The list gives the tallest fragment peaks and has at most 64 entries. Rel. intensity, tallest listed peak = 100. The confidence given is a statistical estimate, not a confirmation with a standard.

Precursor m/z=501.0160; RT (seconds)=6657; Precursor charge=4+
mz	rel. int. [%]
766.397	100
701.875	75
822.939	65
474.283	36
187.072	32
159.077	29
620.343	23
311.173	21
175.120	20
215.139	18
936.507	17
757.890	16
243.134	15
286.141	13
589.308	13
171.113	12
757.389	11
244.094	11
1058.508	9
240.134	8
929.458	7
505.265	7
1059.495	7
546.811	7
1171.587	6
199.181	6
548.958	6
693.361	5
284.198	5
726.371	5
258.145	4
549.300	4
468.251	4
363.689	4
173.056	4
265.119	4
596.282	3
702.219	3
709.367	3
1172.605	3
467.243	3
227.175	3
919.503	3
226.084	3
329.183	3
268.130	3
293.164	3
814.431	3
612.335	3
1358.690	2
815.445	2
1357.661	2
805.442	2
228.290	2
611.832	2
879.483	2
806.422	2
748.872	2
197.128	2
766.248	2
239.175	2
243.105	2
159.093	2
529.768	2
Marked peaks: {"y1 +R": 175.120, "y3 +WL": 474.283, "y4 +D": 589.308, "y5 +H": 726.371, "y5++": 363.689, "y7 +PL": 936.507, "y8++ +R": 546.811, "y9++ +F": 620.343, "y10++ +Y": 701.875, "y10+++": 468.251, "y11++ +E": 766.397, "y12++ +L": 822.939, "y12+++": 548.958, "y13++ +L": 879.483, "b2 +AD": 187.072, "b3 +G": 244.094, "y9-NH3++": 611.832, "y10-NH3++": 693.361, "y11-H2O++": 757.389, "y11-NH3++": 757.890, "y12-NH3++": 814.431, "b3-H2O": 226.084, "a2": 159.077, "int. GL": 171.113, "int. DG": 173.056, "int. LL-CO": 199.181, "int. LE-CO": 215.139, "int. LL": 227.175, "int. LE": 243.134, "int. GLL": 284.198, "int. DGL": 286.141, "int. YFR": 467.243, "int. EYFR": 596.282, "imm W": 159.093, "y9-NH3++ isotope": 612.335}
Candidates:
1. ADGLLEYFRPLHDWLR (99%)
Modified residues: none
Matched intensity: 82%
Bonds covered: 12 of 15
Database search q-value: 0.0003
Observed mass: 2000.035 Da
Order not shown by the fragments: A1-D2, P10-L11, W14-L15

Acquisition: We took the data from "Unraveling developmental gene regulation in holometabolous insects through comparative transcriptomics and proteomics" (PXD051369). The sample under study is from Bombyx mori. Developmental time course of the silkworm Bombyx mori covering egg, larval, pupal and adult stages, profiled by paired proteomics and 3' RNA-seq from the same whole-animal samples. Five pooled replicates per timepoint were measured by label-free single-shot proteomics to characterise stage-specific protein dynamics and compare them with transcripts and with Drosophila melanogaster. Recorded for this sample: material: whole animal; time: pupa, day 3 post-pupation; stage: pupa. Protease for the digest: trypsin. Setup: Orbitrap Exploris 480, HCD.